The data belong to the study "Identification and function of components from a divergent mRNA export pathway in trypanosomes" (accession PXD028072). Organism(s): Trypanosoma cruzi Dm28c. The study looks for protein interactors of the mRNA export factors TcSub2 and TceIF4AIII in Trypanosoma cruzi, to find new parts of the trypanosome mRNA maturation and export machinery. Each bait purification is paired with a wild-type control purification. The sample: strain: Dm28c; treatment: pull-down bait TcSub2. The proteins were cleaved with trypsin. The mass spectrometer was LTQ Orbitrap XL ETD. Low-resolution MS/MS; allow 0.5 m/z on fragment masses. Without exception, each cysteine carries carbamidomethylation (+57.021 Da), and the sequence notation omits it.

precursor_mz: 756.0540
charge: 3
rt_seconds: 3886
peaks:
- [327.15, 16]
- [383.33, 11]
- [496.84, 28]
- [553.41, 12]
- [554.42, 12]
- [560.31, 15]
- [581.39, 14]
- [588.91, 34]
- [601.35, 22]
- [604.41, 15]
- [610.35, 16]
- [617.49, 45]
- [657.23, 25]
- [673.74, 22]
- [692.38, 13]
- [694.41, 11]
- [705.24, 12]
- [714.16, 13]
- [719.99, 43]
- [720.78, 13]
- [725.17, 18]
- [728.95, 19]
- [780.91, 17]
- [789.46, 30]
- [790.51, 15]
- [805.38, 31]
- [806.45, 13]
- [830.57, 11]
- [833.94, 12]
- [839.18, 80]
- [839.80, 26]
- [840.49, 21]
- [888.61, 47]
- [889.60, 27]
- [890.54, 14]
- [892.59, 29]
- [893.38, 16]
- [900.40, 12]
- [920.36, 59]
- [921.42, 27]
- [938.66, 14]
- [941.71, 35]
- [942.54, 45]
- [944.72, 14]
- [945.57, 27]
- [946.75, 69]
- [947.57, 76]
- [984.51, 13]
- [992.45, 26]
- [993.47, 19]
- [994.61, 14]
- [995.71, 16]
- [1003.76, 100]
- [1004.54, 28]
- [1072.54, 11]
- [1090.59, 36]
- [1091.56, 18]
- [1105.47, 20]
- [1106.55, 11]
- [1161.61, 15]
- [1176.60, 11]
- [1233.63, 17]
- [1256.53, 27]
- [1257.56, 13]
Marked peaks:
y5	601.35
y7 +GF	805.38
y8 +N[Deamidated]	920.36
y10 +GL	1090.59
y11 +A	1161.61
y11 2+	581.39
b10	992.45
b11 +I	1105.47
b11 2+	553.41
b12 +A	1176.60
b12 2+	588.91
b13 +G	1233.63
b13 2+	617.49
b19 2+	946.75
b20 2+ +L	1003.76
y10-H2O	1072.54
b14 2+ or y13 2+	673.74
y7 M+1	806.45
b10 M+1	993.47
y10 M+1	1091.56
b11 M+1	1106.55
Putative peptide: FQSGSSAQQAIAGLN[Deamidated]GFNILNK
ID confidence: likely, 75%
Next best: FQSGSSAQQAIAGLNGFN[Deamidated]ILNK (unlikely, 5%)
The fragments leave the site open.